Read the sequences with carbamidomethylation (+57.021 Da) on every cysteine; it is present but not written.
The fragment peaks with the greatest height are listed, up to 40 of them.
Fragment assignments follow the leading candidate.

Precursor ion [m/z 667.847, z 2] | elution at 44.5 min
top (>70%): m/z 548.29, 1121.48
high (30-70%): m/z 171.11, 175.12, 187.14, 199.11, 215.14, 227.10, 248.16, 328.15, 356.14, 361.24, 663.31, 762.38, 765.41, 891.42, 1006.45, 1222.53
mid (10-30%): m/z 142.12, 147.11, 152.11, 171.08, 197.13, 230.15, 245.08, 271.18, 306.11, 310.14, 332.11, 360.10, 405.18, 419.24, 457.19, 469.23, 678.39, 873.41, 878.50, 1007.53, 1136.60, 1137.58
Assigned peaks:
y1: 147.11
a2: 171.11
b2: 199.11
y2-H2O: 230.15
y2: 248.16
int(SSM): 306.11
b3-H2O: 310.14
b3: 328.15
int(PEE): 356.14
y3: 361.24
int(SSMV): 405.18
b4: 457.19
int(PEEI): 469.23
y6: 678.39
y7: 765.41
y8: 878.50
y10: 1136.60
Possible sequences:
- TPEEISSMVLTK 99%
Mods: none
Chemical formula: C57H99N13O21S
Monoisotopic mass: 1333.6799 Da
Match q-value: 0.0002
Organism: Madurella mycetomatis
Neutral mass: 1333.679 Da
Order not shown by the fragments: T1-P2, S7-V9

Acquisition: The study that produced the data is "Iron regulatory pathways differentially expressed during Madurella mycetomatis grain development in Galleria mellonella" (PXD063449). The sample analysed here came from Madurella mycetomatis. Enzyme: trypsin. The mass spectrometer used was Q Exactive, with HCD as the fragmentation method.